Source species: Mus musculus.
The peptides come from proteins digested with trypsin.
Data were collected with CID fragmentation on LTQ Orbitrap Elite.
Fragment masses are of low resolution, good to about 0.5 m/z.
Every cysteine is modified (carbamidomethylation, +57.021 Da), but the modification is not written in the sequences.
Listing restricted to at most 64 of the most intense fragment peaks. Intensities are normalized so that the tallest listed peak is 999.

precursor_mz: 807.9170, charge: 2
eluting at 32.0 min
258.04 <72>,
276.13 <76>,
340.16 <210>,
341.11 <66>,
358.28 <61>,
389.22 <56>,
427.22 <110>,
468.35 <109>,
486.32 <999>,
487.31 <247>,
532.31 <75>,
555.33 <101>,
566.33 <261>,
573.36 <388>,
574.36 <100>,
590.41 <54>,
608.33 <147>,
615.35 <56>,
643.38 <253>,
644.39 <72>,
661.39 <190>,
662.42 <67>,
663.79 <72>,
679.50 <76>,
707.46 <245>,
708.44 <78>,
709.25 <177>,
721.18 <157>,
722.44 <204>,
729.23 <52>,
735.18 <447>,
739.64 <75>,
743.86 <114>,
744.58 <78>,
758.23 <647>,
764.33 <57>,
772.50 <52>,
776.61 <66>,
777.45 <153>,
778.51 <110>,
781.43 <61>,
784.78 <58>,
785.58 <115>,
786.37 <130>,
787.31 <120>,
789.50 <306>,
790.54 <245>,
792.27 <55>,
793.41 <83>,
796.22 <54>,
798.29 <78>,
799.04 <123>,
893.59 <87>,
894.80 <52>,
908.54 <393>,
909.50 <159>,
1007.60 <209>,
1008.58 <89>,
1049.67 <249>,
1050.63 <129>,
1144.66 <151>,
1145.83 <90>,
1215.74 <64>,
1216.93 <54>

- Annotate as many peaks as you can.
  566.33	y6
590.41	b6-H2O
608.33	b6
679.50	a7
707.46	b7
708.44	b7 M+1
722.44	y7
735.18	b14++
799.04	prec-H2O++
893.59	b8
908.54	y8
909.50	y8 M+1
1007.60	y9
1008.58	y9 M+1
1049.67	b9
1050.63	b9 M+1
1144.66	y10
1145.83	y10 M+1
1215.74	y11
1216.93	y11 M+1

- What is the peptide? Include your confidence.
  TGLQAHVWRPGAGHQ 99%

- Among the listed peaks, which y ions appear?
  y6, y7, y8, y9, y10 and y11.